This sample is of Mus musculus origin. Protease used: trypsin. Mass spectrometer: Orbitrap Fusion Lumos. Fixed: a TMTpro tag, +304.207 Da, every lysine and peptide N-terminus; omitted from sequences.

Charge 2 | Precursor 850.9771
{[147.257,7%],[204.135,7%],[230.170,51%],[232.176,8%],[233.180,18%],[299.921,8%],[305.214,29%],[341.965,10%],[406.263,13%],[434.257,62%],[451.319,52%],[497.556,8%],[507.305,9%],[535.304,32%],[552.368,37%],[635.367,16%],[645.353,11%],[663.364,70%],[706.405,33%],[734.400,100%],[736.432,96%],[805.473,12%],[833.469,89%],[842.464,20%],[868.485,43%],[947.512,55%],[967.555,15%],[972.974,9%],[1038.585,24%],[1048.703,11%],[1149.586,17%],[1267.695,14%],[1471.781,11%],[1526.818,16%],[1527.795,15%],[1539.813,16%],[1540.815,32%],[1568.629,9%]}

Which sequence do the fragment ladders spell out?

Precursor neutral mass is 1699.940 Da (m/z 850.9771, charge state 2+).

Reading the y ions from the C-terminus, with water plus a proton (19.018) as the start:
y1 451.319: +432.301 = K(+304.21)
y2 552.368: +101.049 = T
y 868.485: +316.117 = a gap of unknown composition
y 967.555: +99.070 = V
y 1038.585: +71.030 = A
y 1267.695: +229.110 = tentatively Q + T, order unknown
The gap from the last y ion to the whole peptide (MH+) is 433.25, which corresponds to E with the terminal +304.21

Beginning at a proton (1.007), read the b ions from the N-terminus:
b1 434.257: +433.250 = E with the terminal +304.21
b2 535.304: +101.047 = T
b3 663.364: +128.060 = Q
b4 734.400: +71.036 = A
b5 833.469: +99.069 = V
b6 947.512: +114.043 = N
b 1149.586: +202.074 = tentatively A + M, or C + V, or D + S, order unknown
The gap from the last b ion to the whole peptide (MH+, less water) is 533.35, which corresponds to tentatively K(+304.21) + T, order unknown

What the steps support is ETQAVN(202.074 Da)TK; they leave the rest open.

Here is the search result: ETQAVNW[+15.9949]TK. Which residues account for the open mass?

202.074: W[+15.9949], 202.074 by calculation
The peptide's calculated mass is 1699.939 Da.

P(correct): 90%
Fragment matches: y(1) at 451.319; y(2) at 552.368; y(4) at 868.485; y(5) at 967.555; y(6) at 1038.585; y(8) at 1267.695; b(1) at 434.257; b(2) at 535.304; b(3) at 663.364; b(4) at 734.400; b(5) at 833.469; b(6) at 947.512; b(7) at 1149.586; y(3)-H2O at 736.432; b(3)-H2O at 645.353; a(1) at 406.263; a(2) at 507.305; a(3) at 635.367; a(4) at 706.405; a(5) at 805.473; prec-NH3++ at 842.464; tag ion at 305.214